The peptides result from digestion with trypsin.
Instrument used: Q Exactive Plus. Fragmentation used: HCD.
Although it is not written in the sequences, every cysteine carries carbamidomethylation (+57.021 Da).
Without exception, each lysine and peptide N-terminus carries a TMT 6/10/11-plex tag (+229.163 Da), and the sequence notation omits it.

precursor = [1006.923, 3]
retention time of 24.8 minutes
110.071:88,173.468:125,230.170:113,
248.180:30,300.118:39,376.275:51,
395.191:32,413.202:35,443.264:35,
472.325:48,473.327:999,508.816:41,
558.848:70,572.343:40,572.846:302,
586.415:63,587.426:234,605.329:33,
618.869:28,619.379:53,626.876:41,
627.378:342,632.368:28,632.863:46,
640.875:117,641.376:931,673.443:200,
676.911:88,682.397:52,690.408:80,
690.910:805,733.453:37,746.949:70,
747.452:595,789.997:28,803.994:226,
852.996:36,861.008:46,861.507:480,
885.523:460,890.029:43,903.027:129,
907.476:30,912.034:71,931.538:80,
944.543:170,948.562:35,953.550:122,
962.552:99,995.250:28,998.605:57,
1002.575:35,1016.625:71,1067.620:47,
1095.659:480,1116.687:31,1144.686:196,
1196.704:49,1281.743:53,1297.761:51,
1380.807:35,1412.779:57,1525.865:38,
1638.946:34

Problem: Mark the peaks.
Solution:
y1 +K: 376.275
y2 +P: 473.327
y3 +I: 586.415
y4 +S: 673.443
y6 +PD: 885.523
y6++: 443.264
y7 +L: 998.605
y8 +P: 1095.659
y9 +T: 1196.704
y10 +T: 1297.761
y11 +D: 1412.779
y12 +L: 1525.865
y13 +L: 1638.946
b1 +K: 587.426
b5: 1016.625
b5++: 508.816
b6 +Q: 1144.686
b6++: 572.846
b7 +H: 1281.743
b7++: 641.376
b8 +V: 1380.807
b8++: 690.910
b9++ +L: 747.452
b10++ +L: 803.994
b11++ +D: 861.507
b12++ +T: 912.034
b13++ +T: 962.552
b15++ +PL: 1067.620
b7-H2O++: 632.368
b7-NH3++: 632.863
b8-NH3++: 682.397
b11-NH3++: 852.996
b12-H2O++: 903.027
b13-H2O++: 953.550
b14-NH3++: 1002.575
a6: 1116.687
int PDS: 300.118
int LPDS: 413.202
immonium H: 110.071
intact tag: 230.170

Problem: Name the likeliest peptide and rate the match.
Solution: KPAFNQHVLLDTTPLPDSIPK
Reliability: firm, 99%

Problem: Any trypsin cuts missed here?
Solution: No, none.

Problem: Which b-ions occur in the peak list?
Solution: b1, b5, b6, b7, b8, b9, b10, b11, b12, b13 and b15.

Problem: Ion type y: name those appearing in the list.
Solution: y1, y2, y3, y4, y6, y7, y8, y9, y10, y11, y12 and y13.

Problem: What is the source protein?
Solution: NADH-ubiquinone oxidoreductase (CTHT_0010950, G0S0R3, Chaetomium thermophilum), residues 5 to 25.